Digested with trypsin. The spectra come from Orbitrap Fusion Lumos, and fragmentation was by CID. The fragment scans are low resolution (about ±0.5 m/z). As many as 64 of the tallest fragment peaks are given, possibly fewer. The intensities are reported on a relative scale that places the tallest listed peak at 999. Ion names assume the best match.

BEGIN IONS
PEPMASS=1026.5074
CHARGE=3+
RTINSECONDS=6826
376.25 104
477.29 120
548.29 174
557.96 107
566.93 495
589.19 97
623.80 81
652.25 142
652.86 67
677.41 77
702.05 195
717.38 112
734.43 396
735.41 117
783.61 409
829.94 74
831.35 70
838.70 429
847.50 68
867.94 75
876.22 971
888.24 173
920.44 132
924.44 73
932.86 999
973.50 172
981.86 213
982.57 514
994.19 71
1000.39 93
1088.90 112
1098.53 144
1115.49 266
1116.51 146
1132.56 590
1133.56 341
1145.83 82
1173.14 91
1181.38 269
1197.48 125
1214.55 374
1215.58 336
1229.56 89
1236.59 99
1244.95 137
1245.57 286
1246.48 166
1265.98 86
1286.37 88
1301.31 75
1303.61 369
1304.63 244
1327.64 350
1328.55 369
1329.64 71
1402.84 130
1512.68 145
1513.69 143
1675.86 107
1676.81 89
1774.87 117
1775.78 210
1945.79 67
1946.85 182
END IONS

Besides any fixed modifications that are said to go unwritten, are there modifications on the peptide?
Yes, as follows: carbamidomethylation on C1 and a TMT 6/10/11-plex tag on K27.

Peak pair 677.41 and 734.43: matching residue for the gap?
A difference of 57.02 is observed; it matches glycine (G), residue mass 57.02.

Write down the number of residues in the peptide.
27 amino acid residues.

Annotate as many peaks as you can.
376.25: y1+, 477.29: y2+, 548.29: y3+, 677.41: y4+, 734.43: y5+, 920.44: y7+, 1132.56: y9+, 566.93: y9++, 623.80: y10++, 1303.61: y11+, 652.25: y11++, 702.05: y12++, 783.61: y13++, 847.50: y14++, 876.22: y15++, 932.86: y16++, 981.86: y17++, 1088.90: y19++, 1145.83: y20++, 1181.38: y21++, 1245.57: y22++, 1402.84: y25++, 589.19: b5+, 1115.49: b10+, 1214.55: b11+, 1327.64: b12+, 1512.68: b14+, 1675.86: b15+, 838.70: b15++, 1774.87: b16+, 888.24: b16++, 1945.79: b18+, 1265.98: b24++, 1301.31: b25++, 1229.56: y10-NH3+, 924.44: y16-NH3++, 1098.53: b10-NH3+, 1197.48: b11-NH3+, 717.38: b6+ or y5-NH3+, 1236.59: y22-NH3++ or y22-H2O++, 735.41: y5+ isotope, 1116.51: b10+ isotope, 1133.56: y9+ isotope, 1215.58: b11+ isotope, 1304.63: y11+ isotope, 1513.69: b14+ isotope, 1676.81: b15+ isotope

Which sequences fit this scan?
C(cam)ISEVQANNVVLGQYVGNPDGEGEATK(tmt) - very strong

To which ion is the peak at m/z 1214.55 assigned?
The signal at m/z 1214.55 corresponds to b11+, namely the first 11 residues (CISEVQANNVV), charge 1+.